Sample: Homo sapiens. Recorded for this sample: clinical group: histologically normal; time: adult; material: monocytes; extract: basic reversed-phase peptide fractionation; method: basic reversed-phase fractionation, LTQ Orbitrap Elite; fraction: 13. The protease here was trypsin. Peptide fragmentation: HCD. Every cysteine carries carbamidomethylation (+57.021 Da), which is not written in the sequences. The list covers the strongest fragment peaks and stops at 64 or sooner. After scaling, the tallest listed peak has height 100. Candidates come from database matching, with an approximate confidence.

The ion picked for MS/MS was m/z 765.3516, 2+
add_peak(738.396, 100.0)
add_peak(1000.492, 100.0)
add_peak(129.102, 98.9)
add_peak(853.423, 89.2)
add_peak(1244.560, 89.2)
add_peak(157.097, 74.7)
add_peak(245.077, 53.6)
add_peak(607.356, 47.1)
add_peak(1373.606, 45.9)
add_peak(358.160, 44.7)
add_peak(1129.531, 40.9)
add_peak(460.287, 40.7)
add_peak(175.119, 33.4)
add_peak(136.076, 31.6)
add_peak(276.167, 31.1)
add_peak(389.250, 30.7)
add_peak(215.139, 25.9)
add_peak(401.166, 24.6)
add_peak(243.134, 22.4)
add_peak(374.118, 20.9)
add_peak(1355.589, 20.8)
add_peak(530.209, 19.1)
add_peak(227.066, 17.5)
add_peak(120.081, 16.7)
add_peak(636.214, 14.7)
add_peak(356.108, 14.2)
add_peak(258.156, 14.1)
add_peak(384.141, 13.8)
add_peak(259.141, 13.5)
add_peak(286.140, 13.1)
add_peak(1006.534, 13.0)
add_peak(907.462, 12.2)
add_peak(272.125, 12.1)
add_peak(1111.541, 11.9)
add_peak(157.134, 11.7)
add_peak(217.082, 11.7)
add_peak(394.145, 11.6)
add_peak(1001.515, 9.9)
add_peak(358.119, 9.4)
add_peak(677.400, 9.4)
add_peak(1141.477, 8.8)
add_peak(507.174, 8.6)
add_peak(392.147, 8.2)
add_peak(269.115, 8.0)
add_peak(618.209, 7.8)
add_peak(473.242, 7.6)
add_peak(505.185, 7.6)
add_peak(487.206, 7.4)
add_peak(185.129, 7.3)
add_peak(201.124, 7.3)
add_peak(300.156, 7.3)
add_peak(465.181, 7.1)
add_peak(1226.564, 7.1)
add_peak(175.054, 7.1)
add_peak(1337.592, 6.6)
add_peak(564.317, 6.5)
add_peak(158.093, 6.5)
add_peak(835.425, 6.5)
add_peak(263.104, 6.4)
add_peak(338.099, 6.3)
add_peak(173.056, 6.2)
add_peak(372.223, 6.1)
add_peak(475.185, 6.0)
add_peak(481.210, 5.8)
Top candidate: [+43.0058]-LEDEFDMFALTR (secure)
Monoisotopic mass: 1528.6868 Da; Precursor mass error: +1.2 ppm; Explained intensity: 78%; Source protein: Target of Myb1 membrane trafficking protein (TOM1, O60784); Residues: 362-373
Annotation:
add_peak(738.396, 100.0) y6
add_peak(1000.492, 100.0) y8
add_peak(129.102, 98.9) a1
add_peak(853.423, 89.2) y7
add_peak(1244.560, 89.2) y10
add_peak(157.097, 74.7) b1
add_peak(245.077, 53.6) int(ED)
add_peak(607.356, 47.1) y5
add_peak(1373.606, 45.9) y11
add_peak(358.160, 44.7) ?
add_peak(1129.531, 40.9) y9
add_peak(460.287, 40.7) y4
add_peak(175.119, 33.4) y1
add_peak(136.076, 31.6) ?
add_peak(276.167, 31.1) y2
add_peak(389.250, 30.7) y3
add_peak(215.139, 25.9) int(LT)
add_peak(401.166, 24.6) b3
add_peak(243.134, 22.4) ?
add_peak(374.118, 20.9) int(EDE)
add_peak(1355.589, 20.8) b11
add_peak(530.209, 19.1) b4
add_peak(227.066, 17.5) int(ED-H2O)
add_peak(120.081, 16.7) immonium F
add_peak(636.214, 14.7) ?
add_peak(356.108, 14.2) int(EDE-H2O)
add_peak(258.156, 14.1) y2-H2O
add_peak(384.141, 13.8) ?
add_peak(259.141, 13.5) y2-NH3
add_peak(286.140, 13.1) b2
add_peak(1006.534, 13.0) ?
add_peak(907.462, 12.2) ?
add_peak(272.125, 12.1) ?
add_peak(1111.541, 11.9) ?
add_peak(157.134, 11.7) int(AL-CO)
add_peak(217.082, 11.7) int(ED-CO)
add_peak(394.145, 11.6) int(FDM)
add_peak(1001.515, 9.9) ?
add_peak(358.119, 9.4) ?
add_peak(677.400, 9.4) ?
add_peak(1141.477, 8.8) ?
add_peak(507.174, 8.6) int(DEFD)
add_peak(392.147, 8.2) int(DEF)
add_peak(269.115, 8.0) ?
add_peak(618.209, 7.8) ?
add_peak(473.242, 7.6) ?
add_peak(505.185, 7.6) ?
add_peak(487.206, 7.4) ?
add_peak(185.129, 7.3) int(AL)
add_peak(201.124, 7.3) ?
add_peak(300.156, 7.3) ?
add_peak(465.181, 7.1) int(DMFA)
add_peak(1226.564, 7.1) ?
add_peak(175.054, 7.1) ?
add_peak(1337.592, 6.6) ?
add_peak(564.317, 6.5) ?
add_peak(158.093, 6.5) y1-NH3
add_peak(835.425, 6.5) ?
add_peak(263.104, 6.4) int(FD)
add_peak(338.099, 6.3) ?
add_peak(173.056, 6.2) ?
add_peak(372.223, 6.1) y3-NH3
add_peak(475.185, 6.0) ?
add_peak(481.210, 5.8) ?